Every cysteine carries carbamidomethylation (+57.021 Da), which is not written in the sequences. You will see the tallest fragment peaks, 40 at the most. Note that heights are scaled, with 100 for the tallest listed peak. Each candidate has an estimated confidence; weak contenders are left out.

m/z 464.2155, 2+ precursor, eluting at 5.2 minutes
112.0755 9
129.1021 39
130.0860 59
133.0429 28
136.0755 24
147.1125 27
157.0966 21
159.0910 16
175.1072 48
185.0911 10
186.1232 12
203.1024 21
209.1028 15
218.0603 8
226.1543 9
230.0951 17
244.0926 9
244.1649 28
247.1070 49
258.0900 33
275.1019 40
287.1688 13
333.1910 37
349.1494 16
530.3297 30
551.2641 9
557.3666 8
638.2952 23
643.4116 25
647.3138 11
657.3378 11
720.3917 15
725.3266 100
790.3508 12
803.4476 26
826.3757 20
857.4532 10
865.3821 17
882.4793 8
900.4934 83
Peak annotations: 147.1125 y1, 333.1910 y2, 551.2641 y4, 638.2952 y5, 725.3266 y6, 826.3757 y7, 203.1024 b2, 129.1021 y1-18, 130.0860 y1-17, 185.0911 b2-18, 175.1072 a2, 159.0910 imm. W
Top hit: TTSSSMWK
Certainty: secure, 99%
Theoretical neutral mass: 926.4168 Da | Precursor mass error: -0.3 ppm | Share of listed intensity explained: 41% | Bonds covered: 6 of 7 | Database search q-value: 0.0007 | Observed mass: 926.416 Da

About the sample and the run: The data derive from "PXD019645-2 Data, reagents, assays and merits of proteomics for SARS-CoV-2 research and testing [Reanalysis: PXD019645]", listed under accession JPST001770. Proteins were subjected to digestion with trypsin. MS/MS acquired on Orbitrap Fusion Lumos.